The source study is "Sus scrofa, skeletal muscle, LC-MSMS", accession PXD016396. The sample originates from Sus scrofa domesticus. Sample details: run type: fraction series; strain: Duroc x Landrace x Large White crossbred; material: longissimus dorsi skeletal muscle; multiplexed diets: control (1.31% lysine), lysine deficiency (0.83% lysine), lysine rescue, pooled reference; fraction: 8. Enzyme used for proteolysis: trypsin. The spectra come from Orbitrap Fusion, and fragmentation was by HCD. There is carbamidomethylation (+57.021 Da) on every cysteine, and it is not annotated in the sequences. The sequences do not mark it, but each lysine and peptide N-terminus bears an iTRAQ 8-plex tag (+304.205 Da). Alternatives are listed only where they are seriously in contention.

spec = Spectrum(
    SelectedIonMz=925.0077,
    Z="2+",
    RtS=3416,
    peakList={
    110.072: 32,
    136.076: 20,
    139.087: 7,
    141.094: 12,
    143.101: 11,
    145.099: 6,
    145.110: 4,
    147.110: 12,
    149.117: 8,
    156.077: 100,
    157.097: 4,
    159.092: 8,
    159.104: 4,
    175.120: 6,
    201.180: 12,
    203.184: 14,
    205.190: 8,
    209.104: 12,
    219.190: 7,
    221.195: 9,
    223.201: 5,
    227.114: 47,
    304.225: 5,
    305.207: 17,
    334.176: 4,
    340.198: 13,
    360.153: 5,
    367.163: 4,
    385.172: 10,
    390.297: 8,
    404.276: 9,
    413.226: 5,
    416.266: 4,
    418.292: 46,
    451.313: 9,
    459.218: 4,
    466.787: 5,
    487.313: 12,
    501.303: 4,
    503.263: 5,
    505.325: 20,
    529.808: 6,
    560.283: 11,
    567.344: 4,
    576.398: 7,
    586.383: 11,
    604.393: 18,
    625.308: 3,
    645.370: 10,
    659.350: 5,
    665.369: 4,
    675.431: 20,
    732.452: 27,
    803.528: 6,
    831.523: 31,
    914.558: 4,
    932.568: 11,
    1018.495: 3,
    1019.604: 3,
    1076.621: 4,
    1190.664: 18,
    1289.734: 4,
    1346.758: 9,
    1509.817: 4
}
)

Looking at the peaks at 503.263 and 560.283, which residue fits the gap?
They sit 57.020 apart, and that matches glycine (G) (residue mass 57.021).

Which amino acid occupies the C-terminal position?
Histidine (H)

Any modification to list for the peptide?
Nope.

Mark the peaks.
m/z 110.07: H immonium
m/z 136.08: Y immonium
m/z 156.08: y1
m/z 157.10: int(GV)
m/z 209.10: y2-H2O
m/z 227.11: y2
m/z 334.18: int(GYL)
m/z 340.20: y3
m/z 360.15: int(TSGN)
m/z 390.30: a1
m/z 418.29: b1
m/z 487.31: b2-H2O
m/z 503.26: y4
m/z 505.33: b2
m/z 560.28: y5
m/z 576.40: a3
m/z 586.38: b3-H2O
m/z 604.39: b3
m/z 659.35: y6
m/z 675.43: b4
m/z 732.45: b5
m/z 803.53: a6
m/z 831.52: b6
m/z 914.56: b7-H2O
m/z 932.57: b7
m/z 1018.50: y10
m/z 1019.60: b8
m/z 1076.62: b9
m/z 1190.66: b10
m/z 1289.73: b11
m/z 1346.76: b12
m/z 1509.82: b13

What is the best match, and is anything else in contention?
ISVAGVTSGNVGYLAH 99%

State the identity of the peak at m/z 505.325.
The peak at m/z 505.325 belongs to b2, i.e. the first 2 residues (IS), charge 1+.

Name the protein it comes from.
Aspartate aminotransferase, mitochondrial (GOT2, P00506), residues 408 to 423; number of other genes with the same peptide: 1.

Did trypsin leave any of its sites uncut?
It has none.